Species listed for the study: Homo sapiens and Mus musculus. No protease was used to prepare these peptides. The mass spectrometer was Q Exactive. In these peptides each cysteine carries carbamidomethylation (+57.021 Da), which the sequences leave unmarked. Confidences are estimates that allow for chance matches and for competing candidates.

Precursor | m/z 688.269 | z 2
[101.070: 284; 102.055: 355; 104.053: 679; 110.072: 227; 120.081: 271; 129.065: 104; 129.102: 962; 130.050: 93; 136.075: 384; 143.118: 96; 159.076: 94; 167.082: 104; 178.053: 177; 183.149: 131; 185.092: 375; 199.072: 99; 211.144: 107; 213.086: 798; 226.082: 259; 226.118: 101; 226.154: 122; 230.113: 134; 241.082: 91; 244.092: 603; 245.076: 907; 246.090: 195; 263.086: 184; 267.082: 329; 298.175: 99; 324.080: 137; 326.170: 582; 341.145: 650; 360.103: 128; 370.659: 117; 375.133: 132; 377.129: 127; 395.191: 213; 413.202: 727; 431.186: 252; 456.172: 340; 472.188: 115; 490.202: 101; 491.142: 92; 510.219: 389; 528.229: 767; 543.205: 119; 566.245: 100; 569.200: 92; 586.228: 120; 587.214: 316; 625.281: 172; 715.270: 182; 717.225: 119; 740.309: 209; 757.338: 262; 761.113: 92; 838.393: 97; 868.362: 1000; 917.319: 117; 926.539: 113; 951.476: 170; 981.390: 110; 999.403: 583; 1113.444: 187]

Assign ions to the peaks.
263.086 is y(2), 377.129 is y(3), 213.086 is b(2), 326.170 is b(3), 413.202 is b(4), 528.229 is b(5), 625.281 is b(6), 740.309 is b(7), 868.362 is b(8), 999.403 is b(9), 1113.444 is b(10), 245.076 is y(2)-H2O, 360.103 is y(3)-NH3, 491.142 is y(4)-NH3, 395.191 is b(4)-H2O, 510.219 is b(5)-H2O, 981.390 is b(9)-H2O, 185.092 is a(2), 298.175 is a(3), 183.149 is int. PL-CO, 211.144 is int. PL, 244.092 is int. DQ, 246.090 is int. MN, 341.145 is int. PDQ, 375.133 is int. DQM, 456.172 is int. DPDQ, 472.188 is int. PDQM, 586.228 is int. PDQMN, 715.270 is int. PDQMNE, 101.070 is immonium Q, 102.055 is immonium E, 104.053 is immonium M

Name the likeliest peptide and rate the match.
  DPLSDPDQMNED (prob. 0.99)

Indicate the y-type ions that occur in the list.
y2 and y3.

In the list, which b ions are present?
b2, b3, b4, b5, b6, b7, b8, b9 and b10.